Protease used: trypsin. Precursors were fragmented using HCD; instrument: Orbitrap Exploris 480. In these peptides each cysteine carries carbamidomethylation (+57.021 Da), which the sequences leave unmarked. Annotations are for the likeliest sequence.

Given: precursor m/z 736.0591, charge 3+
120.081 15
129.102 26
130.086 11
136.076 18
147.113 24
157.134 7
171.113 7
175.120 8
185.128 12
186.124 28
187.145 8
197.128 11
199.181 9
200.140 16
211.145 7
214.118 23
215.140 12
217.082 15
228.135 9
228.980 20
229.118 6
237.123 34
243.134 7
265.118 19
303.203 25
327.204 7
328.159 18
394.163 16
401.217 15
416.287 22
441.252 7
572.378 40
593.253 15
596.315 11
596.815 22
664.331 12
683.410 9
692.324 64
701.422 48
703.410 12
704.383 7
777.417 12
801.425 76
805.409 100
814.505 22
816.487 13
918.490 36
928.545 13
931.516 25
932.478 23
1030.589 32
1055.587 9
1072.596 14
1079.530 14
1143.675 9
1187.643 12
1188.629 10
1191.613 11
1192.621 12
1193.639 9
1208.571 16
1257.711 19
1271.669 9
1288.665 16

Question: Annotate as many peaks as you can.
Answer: 147.113 (y1+ +K), 303.203 (y3+ +GV), 416.287 (y4+ +L), 572.378 (y6+ +GV), 701.422 (y7+ +E), 814.505 (y8+ +L), 928.545 (y9+ +N), 1072.596 (y11+ +GS), 1288.665 (y13+ +TD), 186.124 (b2+ +KG), 593.253 (b5+ +DEY), 692.324 (b6+ +V), 805.409 (b7+ +I), 918.490 (b8+ +I), 129.102 (y1-H2O+), 130.086 (y1-NH3+), 683.410 (y7-H2O+), 664.331 (a6+), 777.417 (a7+), 171.113 (internal LG), 187.145 (internal IT-CO), 197.128 (internal IT-H2O), 200.140 (internal NL-CO), 215.140 (internal IT), 217.082 (internal TD), 228.135 (internal NL), 243.134 (internal LE), 327.204 (internal GVLG), 136.076 (imm Y)

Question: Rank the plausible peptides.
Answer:
#1 KGDEYVIITDGSNLEGVLGVK, probability 0.99
Another precursor seems to contribute: NVNIVDISQTVLR, 2+, precursor 735.92. Ions: 175.120 (y1+), 214.118 (b2+), 328.159 (b3+), 703.410 (y6+), 931.516 (y8+), 1030.589 (y9+), 1143.675 (y10+), 1257.711 (y11+)